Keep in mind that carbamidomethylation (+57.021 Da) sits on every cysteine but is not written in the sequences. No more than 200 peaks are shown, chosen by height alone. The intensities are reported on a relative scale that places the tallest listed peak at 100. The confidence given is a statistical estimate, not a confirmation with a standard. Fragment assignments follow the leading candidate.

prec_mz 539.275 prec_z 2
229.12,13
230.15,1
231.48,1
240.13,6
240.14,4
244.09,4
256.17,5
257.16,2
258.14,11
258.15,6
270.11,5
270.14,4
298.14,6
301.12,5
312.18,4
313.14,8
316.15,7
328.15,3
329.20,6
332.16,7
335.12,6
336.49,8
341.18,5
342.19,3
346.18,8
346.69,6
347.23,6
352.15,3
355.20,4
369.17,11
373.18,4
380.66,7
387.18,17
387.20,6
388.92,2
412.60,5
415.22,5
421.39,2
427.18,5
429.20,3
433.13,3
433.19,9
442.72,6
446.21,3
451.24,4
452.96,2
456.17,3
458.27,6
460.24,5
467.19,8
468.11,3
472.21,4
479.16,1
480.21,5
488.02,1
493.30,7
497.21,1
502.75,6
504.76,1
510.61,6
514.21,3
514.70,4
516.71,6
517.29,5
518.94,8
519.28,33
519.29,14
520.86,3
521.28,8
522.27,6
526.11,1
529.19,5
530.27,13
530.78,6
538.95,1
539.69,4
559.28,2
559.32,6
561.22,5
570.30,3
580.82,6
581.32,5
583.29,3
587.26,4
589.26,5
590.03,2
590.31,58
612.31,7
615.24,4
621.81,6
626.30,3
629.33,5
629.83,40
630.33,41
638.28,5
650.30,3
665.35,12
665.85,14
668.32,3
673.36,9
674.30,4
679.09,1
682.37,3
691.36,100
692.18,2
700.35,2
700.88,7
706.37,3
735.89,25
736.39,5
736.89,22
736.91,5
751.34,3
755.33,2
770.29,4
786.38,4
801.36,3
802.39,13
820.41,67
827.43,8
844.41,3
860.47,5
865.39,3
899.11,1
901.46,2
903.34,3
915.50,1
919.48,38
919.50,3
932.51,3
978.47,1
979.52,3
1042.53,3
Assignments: 347.23 -> y3 | 519.28 -> y5 | 590.31 -> y6 | 691.36 -> y7 | 346.18 -> y7^2 | 820.41 -> y8 | 919.48 -> y9 | 460.24 -> y9^2 | 258.14 -> b3 | 387.18 -> b4 | 559.28 -> b6 | 844.41 -> b9 | 673.36 -> y7-H2O | 802.39 -> y8-H2O | 901.46 -> y9-H2O | 240.14 -> b3-H2O | 369.17 -> b4-H2O | 230.15 -> a3 | 530.27 -> precursor-H2O^2 | 229.12 -> int(VE) | 244.09 -> int(AGD) | 298.14 -> int(SVE-H2O) | 316.15 -> int(SVE)
Rank 1: ASVETAGDLSK
Certainty: 0.99
Modified residues: none
Calculated mass: 1076.5350 Da
Intensity explained: 42%
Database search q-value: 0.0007
Source protein: Probable acyl carrier protein CCNA_01221 (CCNA_01221, A0A0H3C7L7)
Species: Caulobacter vibrioides
Measured neutral mass: 1076.535 Da

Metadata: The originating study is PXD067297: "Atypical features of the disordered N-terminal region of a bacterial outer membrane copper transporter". The biological material was derived from Caulobacter vibrioides NA1000. Proteins were cut into peptides with trypsin. Recorded on timsTOF Pro.